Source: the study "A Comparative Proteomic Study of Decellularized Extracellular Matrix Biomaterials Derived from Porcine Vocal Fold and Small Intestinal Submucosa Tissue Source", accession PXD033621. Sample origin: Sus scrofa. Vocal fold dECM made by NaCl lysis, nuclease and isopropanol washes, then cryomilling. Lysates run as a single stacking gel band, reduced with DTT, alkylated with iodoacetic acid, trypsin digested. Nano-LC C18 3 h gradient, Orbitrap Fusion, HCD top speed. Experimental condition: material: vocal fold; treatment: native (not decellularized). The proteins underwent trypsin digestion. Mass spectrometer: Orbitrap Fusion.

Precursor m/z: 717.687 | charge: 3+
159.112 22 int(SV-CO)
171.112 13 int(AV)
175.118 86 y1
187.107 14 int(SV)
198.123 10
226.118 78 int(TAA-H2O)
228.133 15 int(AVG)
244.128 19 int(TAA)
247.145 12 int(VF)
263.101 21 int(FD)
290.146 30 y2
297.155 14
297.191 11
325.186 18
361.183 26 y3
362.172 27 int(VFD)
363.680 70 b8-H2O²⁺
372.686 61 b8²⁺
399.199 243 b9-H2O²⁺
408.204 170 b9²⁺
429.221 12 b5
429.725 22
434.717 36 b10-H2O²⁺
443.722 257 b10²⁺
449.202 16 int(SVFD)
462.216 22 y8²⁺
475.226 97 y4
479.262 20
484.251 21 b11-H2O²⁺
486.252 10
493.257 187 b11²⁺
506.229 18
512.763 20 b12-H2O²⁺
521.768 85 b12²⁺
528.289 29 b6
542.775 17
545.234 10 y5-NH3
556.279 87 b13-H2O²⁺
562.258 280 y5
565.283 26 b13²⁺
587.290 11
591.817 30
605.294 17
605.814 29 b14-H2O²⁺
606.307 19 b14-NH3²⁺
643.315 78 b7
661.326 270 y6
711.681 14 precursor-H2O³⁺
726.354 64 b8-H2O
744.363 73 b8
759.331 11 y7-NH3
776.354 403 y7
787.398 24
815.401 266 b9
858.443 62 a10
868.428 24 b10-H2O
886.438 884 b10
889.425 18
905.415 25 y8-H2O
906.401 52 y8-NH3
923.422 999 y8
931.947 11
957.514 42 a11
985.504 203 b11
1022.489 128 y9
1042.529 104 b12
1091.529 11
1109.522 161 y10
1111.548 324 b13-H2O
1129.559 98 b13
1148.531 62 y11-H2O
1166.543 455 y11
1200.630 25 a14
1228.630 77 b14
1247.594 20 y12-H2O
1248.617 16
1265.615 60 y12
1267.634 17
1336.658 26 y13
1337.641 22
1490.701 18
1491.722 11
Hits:
1) RGTGGVDTAAVGSVFDVSNADR - 99%
Bonds covered: 17 of 21
Measured neutral mass: 2150.039 Da
Residues whose order the peaks leave open: R1-G5